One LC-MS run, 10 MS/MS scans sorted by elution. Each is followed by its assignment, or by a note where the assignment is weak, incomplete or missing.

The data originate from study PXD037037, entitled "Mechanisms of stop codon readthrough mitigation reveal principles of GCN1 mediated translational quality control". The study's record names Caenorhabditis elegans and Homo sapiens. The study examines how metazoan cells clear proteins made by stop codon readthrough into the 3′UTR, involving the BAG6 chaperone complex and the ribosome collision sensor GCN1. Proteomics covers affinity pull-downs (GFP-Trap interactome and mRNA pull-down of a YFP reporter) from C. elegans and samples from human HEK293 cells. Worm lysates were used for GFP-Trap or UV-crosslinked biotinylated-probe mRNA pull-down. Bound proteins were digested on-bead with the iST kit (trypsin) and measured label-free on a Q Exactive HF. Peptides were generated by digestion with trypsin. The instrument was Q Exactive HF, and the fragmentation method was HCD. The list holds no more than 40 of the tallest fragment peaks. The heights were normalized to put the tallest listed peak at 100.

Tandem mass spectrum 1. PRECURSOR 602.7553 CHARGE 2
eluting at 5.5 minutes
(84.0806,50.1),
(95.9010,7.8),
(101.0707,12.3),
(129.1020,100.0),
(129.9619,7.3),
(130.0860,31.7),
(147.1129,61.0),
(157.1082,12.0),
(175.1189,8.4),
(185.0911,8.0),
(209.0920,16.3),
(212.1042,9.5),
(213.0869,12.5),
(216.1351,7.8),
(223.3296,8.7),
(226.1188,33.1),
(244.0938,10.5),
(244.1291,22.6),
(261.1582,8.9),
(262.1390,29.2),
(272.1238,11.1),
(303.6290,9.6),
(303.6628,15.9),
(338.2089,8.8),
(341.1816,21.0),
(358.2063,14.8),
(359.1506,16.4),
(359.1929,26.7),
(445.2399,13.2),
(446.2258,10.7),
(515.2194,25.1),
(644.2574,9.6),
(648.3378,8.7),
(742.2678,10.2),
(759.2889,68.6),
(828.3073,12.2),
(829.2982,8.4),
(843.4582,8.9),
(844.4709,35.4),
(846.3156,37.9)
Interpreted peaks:
147.11,y1 +K
262.14,y2 +N(+0.98)
359.19,y3 +P
446.23,y4 +S
515.22,b4
644.26,b5 +E
759.29,b6 +D
846.32,b7 +S
129.10,y1-H2O
130.09,y1-NH3
244.13,y2-H2O
341.18,y3-H2O
272.12,y5-H2O++
742.27,b6-NH3
828.31,b7-H2O
829.30,b7-NH3
185.09,int(SP)
213.09,int(PN(+0.98))
244.09,int(NE)
84.08,imm K-NH3
Call: RNEDEDSPN(+0.98)K
Confidence in the match: good
From protein: Large ribosomal subunit protein eL31 (RPL31, P62899)

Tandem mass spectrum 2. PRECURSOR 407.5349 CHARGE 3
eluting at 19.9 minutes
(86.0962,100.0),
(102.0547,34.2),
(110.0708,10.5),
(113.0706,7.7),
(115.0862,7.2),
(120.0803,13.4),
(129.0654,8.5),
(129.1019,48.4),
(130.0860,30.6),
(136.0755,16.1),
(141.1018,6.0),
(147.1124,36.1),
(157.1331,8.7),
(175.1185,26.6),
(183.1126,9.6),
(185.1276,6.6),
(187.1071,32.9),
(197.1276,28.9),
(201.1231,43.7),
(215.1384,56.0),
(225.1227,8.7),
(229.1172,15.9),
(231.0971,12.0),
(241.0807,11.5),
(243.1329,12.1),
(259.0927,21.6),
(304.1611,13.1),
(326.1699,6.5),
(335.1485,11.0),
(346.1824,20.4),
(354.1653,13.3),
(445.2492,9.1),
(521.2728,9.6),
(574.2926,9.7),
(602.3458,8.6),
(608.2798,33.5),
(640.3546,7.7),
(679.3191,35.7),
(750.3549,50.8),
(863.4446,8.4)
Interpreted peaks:
175.12,y1 +R
335.15,y2 +C(+57.02)
608.28,y4 +SK(+58.01)
679.32,y5 +A
750.35,y6 +A
863.44,y7 +I
229.12,b2 +VE
201.12,a2
86.10,imm L/I
102.05,imm E
Call: VEEIAASK(+58.01)C(+57.02)R
Confidence in the match: fair

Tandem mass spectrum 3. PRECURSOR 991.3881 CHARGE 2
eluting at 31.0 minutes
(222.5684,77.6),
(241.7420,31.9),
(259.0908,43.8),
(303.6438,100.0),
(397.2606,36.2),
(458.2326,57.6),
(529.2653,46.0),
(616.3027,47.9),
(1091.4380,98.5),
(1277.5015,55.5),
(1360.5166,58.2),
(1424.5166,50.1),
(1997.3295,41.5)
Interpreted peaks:
458.23,y4
529.27,y5 +A
616.30,y6 +S
1091.44,y10
1277.50,y12 +DA
259.09,int(EE)
Call: EAEEVM(+15.99)DAGC(+57.02)Q(+0.98)ESAGPER
Confidence in the match: good
From protein: Ribonucleases P/MRP protein subunit POP1 (POP1, Q99575)

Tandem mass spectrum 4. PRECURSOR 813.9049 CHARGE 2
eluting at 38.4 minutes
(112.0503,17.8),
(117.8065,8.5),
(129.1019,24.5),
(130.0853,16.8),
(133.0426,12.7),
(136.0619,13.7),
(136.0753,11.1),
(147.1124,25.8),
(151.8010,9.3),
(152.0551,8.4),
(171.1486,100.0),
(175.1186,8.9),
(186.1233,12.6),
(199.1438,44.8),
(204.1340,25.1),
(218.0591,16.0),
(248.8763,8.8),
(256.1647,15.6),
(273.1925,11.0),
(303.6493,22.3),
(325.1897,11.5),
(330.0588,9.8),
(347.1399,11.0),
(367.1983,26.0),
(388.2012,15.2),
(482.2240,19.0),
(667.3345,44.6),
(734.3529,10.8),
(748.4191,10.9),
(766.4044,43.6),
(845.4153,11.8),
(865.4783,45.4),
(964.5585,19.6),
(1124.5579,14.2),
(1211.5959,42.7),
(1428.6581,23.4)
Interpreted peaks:
147.11,y1 +K
204.13,y2 +G
367.20,y3 +Y
482.22,y4 +D
667.33,y5 +K(+57.02)
766.40,y6 +V
865.48,y7 +V
964.56,y8 +V
1124.56,y9 +C(+57.02)
1211.60,y10 +S
1428.66,y12 +GC(+57.02)
199.14,b2 +VV
256.16,b3 +G
129.10,y1-H2O
130.09,y1-NH3
186.12,y2-H2O
171.15,a2
218.06,int(GC(+57.02))
347.14,int(SC(+57.02)V)
133.04,imm C(cam)
136.08,imm Y
Call: VVGC(+57.02)SC(+57.02)VVVK(+57.02)DYGK
Confidence in the match: fair

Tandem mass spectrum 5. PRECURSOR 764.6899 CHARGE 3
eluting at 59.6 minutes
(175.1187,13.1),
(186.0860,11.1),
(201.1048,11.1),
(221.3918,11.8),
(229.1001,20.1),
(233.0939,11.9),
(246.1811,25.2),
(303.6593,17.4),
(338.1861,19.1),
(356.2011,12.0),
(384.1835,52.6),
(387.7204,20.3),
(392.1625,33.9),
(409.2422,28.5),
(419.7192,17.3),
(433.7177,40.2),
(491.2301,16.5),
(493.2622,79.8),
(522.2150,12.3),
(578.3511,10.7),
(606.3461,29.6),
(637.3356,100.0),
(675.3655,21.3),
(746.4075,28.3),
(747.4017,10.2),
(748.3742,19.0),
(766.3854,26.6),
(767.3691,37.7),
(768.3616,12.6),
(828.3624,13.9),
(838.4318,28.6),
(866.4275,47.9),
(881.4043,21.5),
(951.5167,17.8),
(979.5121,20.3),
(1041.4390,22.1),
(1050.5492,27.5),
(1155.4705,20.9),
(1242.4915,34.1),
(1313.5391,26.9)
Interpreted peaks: -
Call: unknown

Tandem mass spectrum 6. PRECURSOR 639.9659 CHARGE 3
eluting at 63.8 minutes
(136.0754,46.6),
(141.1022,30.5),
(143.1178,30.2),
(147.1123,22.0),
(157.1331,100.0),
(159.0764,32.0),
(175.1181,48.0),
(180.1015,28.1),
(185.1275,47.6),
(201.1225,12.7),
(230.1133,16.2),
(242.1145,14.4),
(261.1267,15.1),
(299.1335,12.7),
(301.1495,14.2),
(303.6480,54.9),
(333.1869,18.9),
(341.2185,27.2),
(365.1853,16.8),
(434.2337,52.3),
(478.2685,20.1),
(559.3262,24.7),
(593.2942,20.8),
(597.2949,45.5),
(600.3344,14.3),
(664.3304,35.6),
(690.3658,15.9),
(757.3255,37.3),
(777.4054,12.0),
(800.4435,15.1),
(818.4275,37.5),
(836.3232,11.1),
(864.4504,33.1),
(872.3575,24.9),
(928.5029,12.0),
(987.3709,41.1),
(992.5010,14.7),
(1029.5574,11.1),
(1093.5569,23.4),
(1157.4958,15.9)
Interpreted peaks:
175.12,y1 +R
333.19,y3 +SA
434.23,y4 +T
597.29,y5 +Y
757.33,y6 +C(+57.02)
872.36,y7 +D
987.37,y8 +D
1157.50,y10 +GI
559.33,b4
690.37,b5 +M
818.43,b7 +AG
141.10,b2-H2O++
136.08,imm Y
Call: K(+57.02)LLM(+15.99)MAGIDDC(+57.02)YTSAR
Confidence in the match: tentative
Runners-up: (+57.02)-KLLM(+15.99)MAGIDDC(+57.02)YTSAR (speculative)

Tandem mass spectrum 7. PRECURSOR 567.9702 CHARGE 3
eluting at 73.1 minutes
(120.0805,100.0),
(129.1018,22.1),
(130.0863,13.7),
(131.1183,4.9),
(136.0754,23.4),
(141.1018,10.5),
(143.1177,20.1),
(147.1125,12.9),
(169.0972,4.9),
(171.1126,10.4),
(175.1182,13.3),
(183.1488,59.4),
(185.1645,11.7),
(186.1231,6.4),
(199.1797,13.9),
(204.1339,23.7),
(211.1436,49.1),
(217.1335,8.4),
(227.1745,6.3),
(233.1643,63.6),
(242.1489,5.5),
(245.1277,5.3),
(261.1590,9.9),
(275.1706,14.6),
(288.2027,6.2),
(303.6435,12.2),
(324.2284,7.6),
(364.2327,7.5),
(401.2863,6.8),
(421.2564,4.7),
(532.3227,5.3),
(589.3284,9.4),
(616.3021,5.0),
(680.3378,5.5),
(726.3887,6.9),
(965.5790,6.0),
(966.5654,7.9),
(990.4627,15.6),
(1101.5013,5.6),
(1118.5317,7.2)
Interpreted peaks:
147.11,y1 +K
204.13,y2 +G
275.17,y3 +A
589.33,y6 +SNL
726.39,y7 +H
990.46,y9 +TM(+31.99)
1118.53,y10 +Q
616.30,y11++ +I
261.16,b2 +LF
129.10,y1-H2O
130.09,y1-NH3
186.12,y2-H2O
1101.50,y10-NH3
233.16,a2
183.15,int(PL-CO)
199.18,int(LI-CO)
211.14,int(PL)
217.13,int(FP-CO)
227.17,int(LI)
242.15,int(IQ)
245.13,int(FP)
324.23,int(PLI)
120.08,imm F
Call: LFPLIQTM(+31.99)HSNLAGK
Confidence in the match: good
From protein: Polyadenylate-binding protein 4 (PABPC4, Q13310)

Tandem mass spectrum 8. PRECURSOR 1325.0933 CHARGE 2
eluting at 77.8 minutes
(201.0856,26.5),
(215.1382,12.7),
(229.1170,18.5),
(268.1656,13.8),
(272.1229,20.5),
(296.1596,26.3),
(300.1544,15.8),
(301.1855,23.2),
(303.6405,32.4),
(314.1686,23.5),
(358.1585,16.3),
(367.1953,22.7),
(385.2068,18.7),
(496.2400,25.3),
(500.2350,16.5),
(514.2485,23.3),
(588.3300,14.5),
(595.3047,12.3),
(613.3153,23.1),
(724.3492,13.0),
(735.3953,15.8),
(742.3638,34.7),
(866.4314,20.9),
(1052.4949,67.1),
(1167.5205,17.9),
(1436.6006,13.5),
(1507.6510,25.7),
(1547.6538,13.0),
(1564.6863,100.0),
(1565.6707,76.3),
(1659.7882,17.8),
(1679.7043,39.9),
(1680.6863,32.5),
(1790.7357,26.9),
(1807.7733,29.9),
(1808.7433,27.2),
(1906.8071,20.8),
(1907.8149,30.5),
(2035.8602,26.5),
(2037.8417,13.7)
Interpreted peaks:
301.19,y3 +PGK
588.33,y5 +MR
735.40,y6 +F
866.43,y7 +M
1052.49,y9 +GE
1167.52,y10 +D
1507.65,y13 +PNE
1564.69,y14 +G
1679.70,y15 +D
1807.77,y16 +Q
1906.81,y17 +V
2035.86,y18 +E
314.17,b3 +ELA
385.21,b4 +A
514.25,b5 +E
613.32,b6 +V
742.36,b7 +E
1547.65,y14-NH3
1790.74,y16-NH3
296.16,b3-H2O
367.20,b4-H2O
496.24,b5-H2O
595.30,b6-H2O
724.35,b7-H2O
215.14,a2
201.09,int(AE)
229.12,int(EV)
272.12,int(AAE)
300.15,int(AEV)
358.16,int(EVE)
1907.81,y17 iso1
Call: ELAAEVEVQDGPNEDGEMFMRPGK selected as M+1
Confidence in the match: fair
Runners-up: ELAAEVEVQ(+0.98)DGPNEDGEMFMRPGK (speculative)
From protein: Cytochrome c1, heme protein, mitochondrial (CYC1, P08574)

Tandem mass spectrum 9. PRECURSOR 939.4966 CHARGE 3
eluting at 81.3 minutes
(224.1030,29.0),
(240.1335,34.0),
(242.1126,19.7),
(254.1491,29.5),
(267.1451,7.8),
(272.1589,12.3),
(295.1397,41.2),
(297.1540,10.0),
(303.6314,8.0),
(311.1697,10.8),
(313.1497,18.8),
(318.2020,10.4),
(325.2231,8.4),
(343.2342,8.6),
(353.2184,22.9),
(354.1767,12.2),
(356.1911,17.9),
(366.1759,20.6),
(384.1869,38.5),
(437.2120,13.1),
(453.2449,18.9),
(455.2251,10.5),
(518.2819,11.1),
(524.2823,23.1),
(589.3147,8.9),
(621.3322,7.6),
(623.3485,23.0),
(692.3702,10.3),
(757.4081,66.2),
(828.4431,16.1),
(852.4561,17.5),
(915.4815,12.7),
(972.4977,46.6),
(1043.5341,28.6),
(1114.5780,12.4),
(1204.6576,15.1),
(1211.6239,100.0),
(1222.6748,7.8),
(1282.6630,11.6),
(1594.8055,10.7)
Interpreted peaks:
297.15,y5++
915.48,y18++
1043.53,b11
621.33,b13++ +TP
Call: AFGSGIDIKPGTPPIAGRSTTPTSSPFR selected as M+1
Confidence in the match: tentative

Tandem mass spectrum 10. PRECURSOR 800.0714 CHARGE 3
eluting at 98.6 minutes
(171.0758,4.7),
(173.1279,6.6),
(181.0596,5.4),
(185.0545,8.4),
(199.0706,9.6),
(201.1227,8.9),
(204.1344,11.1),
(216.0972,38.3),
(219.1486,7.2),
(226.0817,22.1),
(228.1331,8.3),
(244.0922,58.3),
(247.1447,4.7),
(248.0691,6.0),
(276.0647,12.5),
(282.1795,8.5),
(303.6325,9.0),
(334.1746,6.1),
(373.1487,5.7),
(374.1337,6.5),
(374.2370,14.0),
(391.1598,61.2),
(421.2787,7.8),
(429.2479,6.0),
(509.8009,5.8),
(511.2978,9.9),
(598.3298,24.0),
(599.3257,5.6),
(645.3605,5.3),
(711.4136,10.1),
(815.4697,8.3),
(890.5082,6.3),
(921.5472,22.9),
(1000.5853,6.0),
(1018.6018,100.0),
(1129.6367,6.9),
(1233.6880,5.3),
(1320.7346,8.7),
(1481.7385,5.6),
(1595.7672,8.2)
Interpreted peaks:
204.13,y2 +GK
374.24,y4 +GI
511.30,y5 +H
598.33,y6 +S
711.41,y7 +I
921.55,y9 +PL
1018.60,y10 +P
509.80,y10++
1233.69,y12 +SQ
1320.73,y13 +S
1595.77,y15 +N(+0.98)C(+57.02)
244.09,b2 +NE
391.16,b3 +F
1000.59,y10-H2O
1129.64,y11-NH3
226.08,b2-H2O
373.15,b3-H2O
374.13,b3-NH3
216.10,a2
173.13,int(SL-CO)
201.12,int(SL)
219.15,int(FV-CO)
228.13,int(GIG)
247.14,int(FV)
248.07,int(C(+57.02)S)
276.06,int(N(+0.98)C(+57.02))
334.17,int(FVS)
421.28,int(PPLI)
Call: NEFVSLIN(+0.98)C(+57.02)SSQPPLISHGIGK
Confidence in the match: good
Runners-up: NEFVSLINC(+57.02)SSQ(+0.98)PPLISHGIGK (speculative)
From protein: Double-stranded RNA-binding protein Staufen homolog 1 (STAU1, O95793)